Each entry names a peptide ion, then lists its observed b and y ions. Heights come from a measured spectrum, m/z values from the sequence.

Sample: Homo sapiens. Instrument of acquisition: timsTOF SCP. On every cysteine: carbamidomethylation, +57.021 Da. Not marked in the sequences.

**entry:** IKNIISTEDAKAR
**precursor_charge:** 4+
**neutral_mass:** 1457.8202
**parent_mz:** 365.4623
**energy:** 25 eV
# Ion m/z;I;assignment
242.186;53.6;b2+
356.229;39.4;b3+
374.251;57.5;y3+
395.706;16.5;y7++
439.222;57.5;y8++
445.288;100.0;y4+
469.313;15.7;b4+
543.295;35.4;b10++
560.315;39.4;y5+
669.429;7.1;b6+
689.358;26.8;y6+
790.405;21.3;y7+
990.521;32.3;y9+

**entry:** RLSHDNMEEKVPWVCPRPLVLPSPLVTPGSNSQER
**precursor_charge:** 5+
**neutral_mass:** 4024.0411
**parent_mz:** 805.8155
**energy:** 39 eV
# Ion m/z;I;assignment
305.159;63.1;b5++
362.180;50.9;b6++
432.220;35.1;y3+
437.704;90.3;y8++
488.228;64.9;y9++
492.222;44.7;b8++
494.283;52.6;b4+
519.252;44.7;y4+
556.743;48.2;b9++
609.310;51.8;b5+
620.791;75.4;b10++
633.295;34.2;y5+
642.831;23.7;y12++
670.325;100.0;b11++
686.347;17.5;y13++
720.327;67.5;y6+
723.353;7.9;b6+
777.349;27.2;y7+
811.891;55.3;b13++
854.394;38.6;b7+
874.401;40.4;y8+
975.449;46.5;y9+
983.436;55.3;b8+
1072.595;22.8;y20++
1074.517;30.7;y10+
1112.479;8.8;b9+

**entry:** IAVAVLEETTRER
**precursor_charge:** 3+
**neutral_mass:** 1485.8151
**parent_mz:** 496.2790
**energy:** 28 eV
# Ion m/z;I;assignment
284.197;55.4;b3+
304.162;42.7;y2+
355.234;38.8;b4+
396.204;12.1;y6++
460.725;57.3;y7++
517.267;56.7;y8++
561.310;21.7;y4+
566.801;53.5;y9++
602.320;100.0;y10++
651.854;58.0;y11++
662.358;38.2;y5+
687.373;33.1;y12++
825.472;19.8;b8+
920.443;40.8;y7+
1033.527;14.0;y8+

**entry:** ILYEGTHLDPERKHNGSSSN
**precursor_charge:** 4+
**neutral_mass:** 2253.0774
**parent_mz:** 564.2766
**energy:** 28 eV
# Ion m/z;I;assignment
220.093;11.9;y2+
227.175;10.5;b2+
390.239;22.4;b3+
394.157;21.0;y4+
451.178;21.0;y5+
493.742;12.3;y9++
565.221;28.9;y6+
606.789;100.0;y11++
664.303;14.3;y12++
702.280;5.1;y7+
720.845;12.1;y13++
789.374;11.2;y14++
868.409;20.8;y16++
932.930;34.7;y17++
1014.462;6.3;y18++
1042.520;12.3;b9+
1212.572;4.0;y11+
1327.599;9.2;y12+

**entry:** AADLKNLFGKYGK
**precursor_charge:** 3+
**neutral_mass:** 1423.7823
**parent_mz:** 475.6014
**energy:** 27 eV
# Ion m/z;I;assignment
258.108;45.3;b3+
276.661;29.2;y5++
350.195;51.1;y6++
367.198;100.0;y3+
371.193;32.8;b4+
495.293;35.0;y4+
499.287;26.3;b5+
527.806;51.8;y9++
552.314;84.7;y5+
584.348;38.7;y10++
613.330;53.3;b6+
639.846;56.9;b12++
641.861;38.7;y11++
677.380;56.9;y12++
699.382;27.7;y6+
726.414;48.9;b7+
812.466;30.7;y7+
926.509;36.5;y8+

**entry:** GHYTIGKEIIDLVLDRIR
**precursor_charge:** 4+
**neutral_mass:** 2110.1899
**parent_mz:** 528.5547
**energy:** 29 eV
# Ion m/z;I;assignment
288.203;50.8;y2+
358.151;87.7;b3+
386.245;64.6;y6++
442.787;36.2;y7++
443.725;70.8;b8++
444.304;30.8;y3+
459.199;50.8;b4+
500.267;33.8;b9++
500.301;75.4;y8++
556.843;76.9;y9++
572.283;28.5;b5+
613.385;100.0;y10++
614.322;16.9;b11++
629.304;8.5;b6+
672.415;42.3;y5+
677.906;51.6;y11++
741.954;28.5;y12++
770.464;20.0;y13++
771.484;21.5;y6+
877.530;46.9;y15++
884.568;20.0;y7+
886.442;15.4;b8+

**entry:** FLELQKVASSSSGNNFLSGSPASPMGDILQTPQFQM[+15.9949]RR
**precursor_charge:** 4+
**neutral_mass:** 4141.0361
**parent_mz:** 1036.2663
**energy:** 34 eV
# Ion m/z;I;assignment
261.160;45.5;b2+
390.202;98.7;b3+
503.286;98.7;b4+
724.873;53.2;b14++
781.894;74.0;b15++
855.428;100.0;b16++
858.508;50.6;b7+
911.970;61.0;b17++
1016.578;54.5;b9+
1045.020;35.1;y18++
1117.046;64.9;y20++
1217.104;46.8;y22++

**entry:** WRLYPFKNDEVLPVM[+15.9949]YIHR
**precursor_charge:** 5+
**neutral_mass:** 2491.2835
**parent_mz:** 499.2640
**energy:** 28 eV
# Ion m/z;I;assignment
294.666;84.1;y4++
312.178;38.6;y2+
343.188;45.5;b2+
417.718;100.0;y6++
425.262;52.4;y3+
456.272;21.4;b3+
466.245;70.4;y7++
553.301;86.9;b8++
588.325;41.4;y4+
610.814;37.9;b9++
619.335;32.4;b4+
675.336;56.5;b10++
694.356;27.6;y11++
724.870;35.9;b11++
735.361;20.0;y5+
781.412;41.4;b12++
834.429;16.6;y6+
863.456;44.8;b6+

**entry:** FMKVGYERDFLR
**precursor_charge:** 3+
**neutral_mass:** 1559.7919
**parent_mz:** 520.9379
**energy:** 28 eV
# Ion m/z;I;assignment
218.139;71.6;y3++
282.154;41.1;b5++
407.211;65.3;b3+
418.225;82.1;y6++
435.271;58.9;y3+
506.280;37.9;b4+
528.267;92.6;y8++
550.298;38.9;y4+
577.801;66.3;y9++
641.849;91.6;y10++
693.847;77.9;b11++
706.399;40.0;y5+
707.369;100.0;y11++

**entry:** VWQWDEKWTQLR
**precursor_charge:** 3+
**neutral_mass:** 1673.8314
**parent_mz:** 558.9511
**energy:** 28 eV
# Ion m/z;I;assignment
259.158;38.7;y4++
286.155;50.0;b2+
288.203;73.4;y2+
414.214;38.7;b3+
416.245;46.8;y6++
416.262;100.0;y3+
480.767;56.4;y7++
517.309;55.7;y4+
538.280;76.6;y8++
631.320;47.6;y9++
695.349;58.1;y10++
703.389;55.7;y5+
788.389;17.7;y11++
831.484;10.5;y6+
960.526;29.0;y7+
1075.553;7.3;y8+

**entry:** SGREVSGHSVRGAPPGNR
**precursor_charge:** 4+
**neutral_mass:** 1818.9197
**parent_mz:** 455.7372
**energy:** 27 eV
# Ion m/z;I;assignment
301.162;38.4;b3+
337.167;42.4;b7++
346.183;56.8;y3+
412.728;98.4;y8++
430.204;42.4;b4+
443.236;83.2;y4+
449.212;52.8;b9++
462.262;36.0;y9++
505.778;100.0;y10++
529.273;43.2;b5+
540.289;35.2;y5+
576.797;54.4;b11++
602.818;40.8;y12++
605.308;54.4;b12++
611.326;10.4;y6+
616.305;17.6;b6+
646.334;54.4;y13++
668.347;35.2;y7+
673.326;42.4;b7+
810.385;36.0;b8+
897.417;16.0;b9+

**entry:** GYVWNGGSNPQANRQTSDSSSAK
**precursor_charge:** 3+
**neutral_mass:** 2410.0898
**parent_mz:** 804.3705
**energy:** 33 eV
# Ion m/z;I;assignment
221.092;44.3;b2+
320.160;100.0;b3+
392.214;40.7;y4+
479.246;33.6;y5+
506.240;16.4;b4+
590.781;42.1;y11++
594.273;15.0;y6+
620.283;43.6;b5+
626.300;47.1;y12++
677.304;22.9;b6+
738.856;61.4;y14++
839.393;80.0;y16++
867.904;91.4;y17++
896.414;66.4;y18++
953.436;19.3;y19++
1046.476;30.0;y20++
1096.010;15.7;y21++
1231.549;22.1;b12+